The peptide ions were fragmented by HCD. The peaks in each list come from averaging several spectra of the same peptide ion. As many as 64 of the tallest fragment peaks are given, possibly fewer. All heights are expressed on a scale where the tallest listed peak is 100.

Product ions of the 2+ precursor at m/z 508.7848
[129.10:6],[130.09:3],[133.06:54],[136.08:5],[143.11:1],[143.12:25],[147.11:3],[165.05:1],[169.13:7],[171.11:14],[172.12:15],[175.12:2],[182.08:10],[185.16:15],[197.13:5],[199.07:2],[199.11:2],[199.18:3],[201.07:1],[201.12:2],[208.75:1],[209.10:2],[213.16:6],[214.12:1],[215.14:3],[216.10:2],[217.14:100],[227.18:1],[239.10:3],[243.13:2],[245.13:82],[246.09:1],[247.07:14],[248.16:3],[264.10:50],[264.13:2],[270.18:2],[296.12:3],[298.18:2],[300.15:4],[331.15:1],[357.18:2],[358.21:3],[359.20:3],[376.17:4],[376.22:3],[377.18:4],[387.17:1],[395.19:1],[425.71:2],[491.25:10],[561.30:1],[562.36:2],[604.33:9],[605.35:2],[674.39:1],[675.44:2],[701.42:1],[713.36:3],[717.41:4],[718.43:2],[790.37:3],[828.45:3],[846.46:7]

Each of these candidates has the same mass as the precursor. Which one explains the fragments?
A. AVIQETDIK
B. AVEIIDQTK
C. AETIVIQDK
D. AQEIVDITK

B
Counting the matched b and y ions gives 3 for A, 9 for B, 2 for C and 2 for D.

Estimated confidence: near certain
Identified fragments: y1-18 = 129.10; y1-17 = 130.09; a2 = 143.12; y1 = 147.11; b2 = 171.11; y2 = 248.16; b3 = 300.15; y3-18 = 358.21; y3-17 = 359.20; y3 = 376.22; y4 = 491.25; y5 = 604.33; y6 = 717.41; y7-18 = 828.45; y7 = 846.46